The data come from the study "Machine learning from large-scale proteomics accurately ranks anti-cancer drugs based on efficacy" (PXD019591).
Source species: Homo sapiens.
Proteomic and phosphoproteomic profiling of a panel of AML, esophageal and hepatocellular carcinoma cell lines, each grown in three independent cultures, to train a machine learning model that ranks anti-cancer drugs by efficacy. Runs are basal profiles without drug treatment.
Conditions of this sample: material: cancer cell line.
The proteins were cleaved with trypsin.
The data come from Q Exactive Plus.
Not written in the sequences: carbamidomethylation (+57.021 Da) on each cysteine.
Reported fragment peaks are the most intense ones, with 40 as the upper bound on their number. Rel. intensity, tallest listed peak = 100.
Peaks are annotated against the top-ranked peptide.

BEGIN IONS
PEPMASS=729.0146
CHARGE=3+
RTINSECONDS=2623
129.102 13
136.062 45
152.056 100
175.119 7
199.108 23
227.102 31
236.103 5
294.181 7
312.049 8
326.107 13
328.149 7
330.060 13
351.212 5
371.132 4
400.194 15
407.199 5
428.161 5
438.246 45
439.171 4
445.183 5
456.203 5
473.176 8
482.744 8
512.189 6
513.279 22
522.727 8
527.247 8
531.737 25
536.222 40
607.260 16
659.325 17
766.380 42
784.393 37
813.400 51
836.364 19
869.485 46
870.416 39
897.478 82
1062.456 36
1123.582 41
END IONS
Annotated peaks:
y(3): 439.171
y(4): 536.222
y(5): 607.260
y(7): 836.364
y(9): 1062.456
y(9)++: 531.737
b(3): 400.194
b(4): 513.279
b(7): 784.393
b(8): 897.478
b(10): 1123.582
y(4)-H3PO4: 438.246
y(9)-H3PO4++: 482.744
y(9)-H2O++: 522.727
b(7)-H2O: 766.380
a(8): 869.485
int. PE-CO: 199.108
int. PE: 227.102
int. PET: 328.149
int. PPR: 351.212
int. PETQA: 527.247
Peptide: RQDLPSSLPEPETQAPPRS[Phospho] (prob. 99%)
Chemical formula: C89H146N27O35P
Monoisotopic mass: 2184.0212 Da
Precursor error: +0.3 ppm
Matched intensity: 61%
Bond coverage: 9 of 18
Species: Homo sapiens